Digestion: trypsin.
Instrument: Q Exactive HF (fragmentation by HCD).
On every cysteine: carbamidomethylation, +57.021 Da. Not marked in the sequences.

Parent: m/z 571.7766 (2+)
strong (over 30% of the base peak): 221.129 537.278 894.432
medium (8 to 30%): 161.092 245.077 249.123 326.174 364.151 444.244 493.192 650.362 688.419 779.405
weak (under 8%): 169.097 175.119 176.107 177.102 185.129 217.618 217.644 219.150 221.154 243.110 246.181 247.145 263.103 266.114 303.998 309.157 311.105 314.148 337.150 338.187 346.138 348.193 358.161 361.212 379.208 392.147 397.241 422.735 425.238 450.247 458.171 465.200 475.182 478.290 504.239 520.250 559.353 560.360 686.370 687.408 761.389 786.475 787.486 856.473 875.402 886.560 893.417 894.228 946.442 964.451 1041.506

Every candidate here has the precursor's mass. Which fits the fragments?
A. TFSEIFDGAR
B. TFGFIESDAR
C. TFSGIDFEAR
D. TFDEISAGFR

TFDEISAGFR, option D.

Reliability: firm
Fragment matches:
- 175.119: y1
- 221.129: a2
- 245.077: int DE
- 249.123: b2
- 263.103: int FD
- 346.138: b3-H2O
- 358.161: int DEI
- 364.151: b3
- 379.208: y3
- 392.147: int FDE
- 450.247: y4
- 465.200: a4
- 475.182: b4-H2O
- 493.192: b4
- 520.250: y5-NH3
- 537.278: y5
- 650.362: y6
- 761.389: y7-H2O
- 779.405: y7
- 894.432: y8
- 1041.506: y9